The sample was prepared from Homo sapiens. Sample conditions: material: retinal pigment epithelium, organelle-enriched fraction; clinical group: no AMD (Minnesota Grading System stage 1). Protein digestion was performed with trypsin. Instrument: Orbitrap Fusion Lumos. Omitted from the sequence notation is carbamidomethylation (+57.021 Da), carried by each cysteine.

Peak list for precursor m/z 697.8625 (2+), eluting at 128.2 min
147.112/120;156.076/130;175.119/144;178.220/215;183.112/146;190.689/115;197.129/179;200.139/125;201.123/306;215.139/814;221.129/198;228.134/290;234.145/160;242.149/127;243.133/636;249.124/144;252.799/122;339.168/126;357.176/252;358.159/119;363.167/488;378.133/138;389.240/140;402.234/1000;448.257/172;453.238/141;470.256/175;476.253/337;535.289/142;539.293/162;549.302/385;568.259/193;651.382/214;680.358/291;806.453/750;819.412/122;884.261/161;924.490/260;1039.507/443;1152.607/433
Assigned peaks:
147.112  y1
234.145  y2
402.234  y4
549.302  y5
924.490  y8
1039.507  y9
243.133  b2
453.238  b4-H2O
568.259  b5-H2O
215.139  a2
Putative IDs:
  ELIDDFIFPASK, probability 99%
Modifications: none; Error: -1.8 ppm; Intensity explained: 39%; Bond coverage: 7 of 11; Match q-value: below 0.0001; From protein: Ubiquitin carboxyl-terminal hydrolase 9Y (USP9Y, O00507); Protein positions: 1463-1474; Measured neutral mass: 1393.710 Da